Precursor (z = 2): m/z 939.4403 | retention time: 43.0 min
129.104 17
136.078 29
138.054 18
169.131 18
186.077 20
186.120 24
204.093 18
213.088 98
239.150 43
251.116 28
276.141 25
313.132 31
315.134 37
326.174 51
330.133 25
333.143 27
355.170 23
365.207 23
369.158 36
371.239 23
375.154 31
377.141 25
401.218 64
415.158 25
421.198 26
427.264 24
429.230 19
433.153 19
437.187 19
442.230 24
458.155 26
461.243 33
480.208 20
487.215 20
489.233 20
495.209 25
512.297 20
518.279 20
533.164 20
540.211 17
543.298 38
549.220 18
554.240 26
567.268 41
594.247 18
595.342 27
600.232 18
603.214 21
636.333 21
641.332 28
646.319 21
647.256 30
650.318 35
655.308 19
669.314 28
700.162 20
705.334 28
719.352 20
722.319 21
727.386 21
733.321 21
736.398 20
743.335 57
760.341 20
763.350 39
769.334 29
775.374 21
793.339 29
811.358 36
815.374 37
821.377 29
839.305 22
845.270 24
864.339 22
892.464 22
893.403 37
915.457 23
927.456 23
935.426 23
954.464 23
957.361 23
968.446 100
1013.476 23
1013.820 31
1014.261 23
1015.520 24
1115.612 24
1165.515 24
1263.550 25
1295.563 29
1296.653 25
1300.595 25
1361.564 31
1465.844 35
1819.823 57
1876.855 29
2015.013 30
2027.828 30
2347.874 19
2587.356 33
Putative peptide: VFNDYTAVPDLYFENA (probable)
Modifications: none | Formula: C88H120N18O28 | Calculated monoisotopic mass: 1876.8519 Da | Precursor error: +7.5 ppm | Share of listed intensity explained: 13% | Backbone bonds with an ion: 5 of 15 | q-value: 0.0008 | From protein: Endothelin-converting enzyme 1 (ECE1, P42892) | Residues: 519-534 | Precursor neutral mass: 1876.866 Da
Peak labels:
immonium Y 136.078
y(2) 204.093
y(3)-H2O 315.134
y(3) 333.143
y(4) 480.208
b(6)-H2O 722.319
b(7)-H2O 793.339
b(7) 811.358
b(8)-NH3 893.403
y(8) 968.446

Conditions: This sample is of Homo sapiens origin. Experimental condition: run type: fraction series; strain: IHW09063; material: HLA-homozygous B lymphoblastoid cells; medium: RPMI with 15% fetal bovine serum and sodium pyruvate; extract: HLA-DQ-bound peptides (SPVL3 antibody affinity eluate); fraction: RP-HPLC fraction 25. Peptides analyzed as is, no protease digest. Note that the instrument was TripleTOF 5600.